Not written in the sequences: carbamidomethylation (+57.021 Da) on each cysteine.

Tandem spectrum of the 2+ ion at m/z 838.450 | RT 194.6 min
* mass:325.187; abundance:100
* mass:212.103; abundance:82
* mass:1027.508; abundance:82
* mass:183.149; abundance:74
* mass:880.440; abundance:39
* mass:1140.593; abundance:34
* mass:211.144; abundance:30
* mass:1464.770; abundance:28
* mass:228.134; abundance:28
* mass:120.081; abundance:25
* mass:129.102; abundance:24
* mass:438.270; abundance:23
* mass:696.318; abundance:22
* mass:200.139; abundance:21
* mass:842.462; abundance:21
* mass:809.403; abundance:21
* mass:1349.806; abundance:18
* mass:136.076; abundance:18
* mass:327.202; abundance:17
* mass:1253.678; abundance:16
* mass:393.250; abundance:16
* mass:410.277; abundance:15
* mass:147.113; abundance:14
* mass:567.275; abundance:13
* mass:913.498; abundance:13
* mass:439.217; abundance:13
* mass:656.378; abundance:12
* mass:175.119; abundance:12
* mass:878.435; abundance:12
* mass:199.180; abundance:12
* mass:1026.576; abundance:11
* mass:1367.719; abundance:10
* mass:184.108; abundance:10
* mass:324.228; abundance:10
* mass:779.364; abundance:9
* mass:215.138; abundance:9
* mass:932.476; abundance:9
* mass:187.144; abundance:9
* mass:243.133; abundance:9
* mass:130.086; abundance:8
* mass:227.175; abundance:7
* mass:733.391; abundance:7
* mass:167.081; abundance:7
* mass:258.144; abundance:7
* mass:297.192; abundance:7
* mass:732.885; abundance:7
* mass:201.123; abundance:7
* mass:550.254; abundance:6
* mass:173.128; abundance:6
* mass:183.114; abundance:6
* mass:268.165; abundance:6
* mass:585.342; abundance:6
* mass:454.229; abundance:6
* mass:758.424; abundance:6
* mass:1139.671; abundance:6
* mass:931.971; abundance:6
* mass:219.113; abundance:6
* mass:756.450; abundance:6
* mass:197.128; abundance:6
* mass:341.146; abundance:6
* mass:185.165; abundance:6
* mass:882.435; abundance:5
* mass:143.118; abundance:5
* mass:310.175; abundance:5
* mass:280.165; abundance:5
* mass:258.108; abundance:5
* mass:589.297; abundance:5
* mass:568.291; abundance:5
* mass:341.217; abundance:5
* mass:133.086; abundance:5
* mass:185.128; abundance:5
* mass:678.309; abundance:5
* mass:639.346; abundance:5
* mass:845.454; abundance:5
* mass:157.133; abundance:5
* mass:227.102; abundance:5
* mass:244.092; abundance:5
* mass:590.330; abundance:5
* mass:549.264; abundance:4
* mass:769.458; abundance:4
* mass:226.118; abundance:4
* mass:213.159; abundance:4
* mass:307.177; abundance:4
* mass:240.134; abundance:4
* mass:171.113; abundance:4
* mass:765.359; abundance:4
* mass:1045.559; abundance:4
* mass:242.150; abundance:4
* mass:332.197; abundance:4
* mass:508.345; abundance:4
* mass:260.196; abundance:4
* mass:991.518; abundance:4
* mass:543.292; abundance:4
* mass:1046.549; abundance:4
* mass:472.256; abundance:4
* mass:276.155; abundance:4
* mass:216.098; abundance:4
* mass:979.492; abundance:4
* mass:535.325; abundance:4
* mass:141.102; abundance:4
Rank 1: PIPNLIFAIEQYEK picked at isotope +1
Match confidence: very likely
Formula: C80H123N17O22; Explained intensity: 53%; From protein: Fanconi anemia group I protein (FANCI, Q9NVI1); Residues: 1249-1262; Taxon: Homo sapiens; Measured neutral mass: 1674.885 Da (M+1 peak)
Annotation: 120.081 (immonium F), 129.102 (y1-18), 130.086 (y1-17), 136.076 (immonium Y), 147.113 (y1), 183.149 (a2), 211.144 (b2), 258.144 (y2-18), 276.155 (y2), 325.187 (int. IPN), 332.197 (int. IFA), 341.217 (int. NLI), 438.270 (int. IPNL), 439.217 (y3), 535.325 (b5), 549.264 (y4-18), 550.254 (y4-17), 567.275 (y4), 585.342 (int. PNLIF), 656.378 (int. PNLIFA), 678.309 (y5-18), 696.318 (y5), 732.885 (y12^2), 733.391 (y12^2 iso1), 809.403 (y6), 880.440 (y7), 1027.508 (y8), 1140.593 (y9), 1253.678 (y10), 1367.719 (y11), 1464.770 (y12)

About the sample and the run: This one is from Homo sapiens. Protease: trypsin. Fragmented by HCD.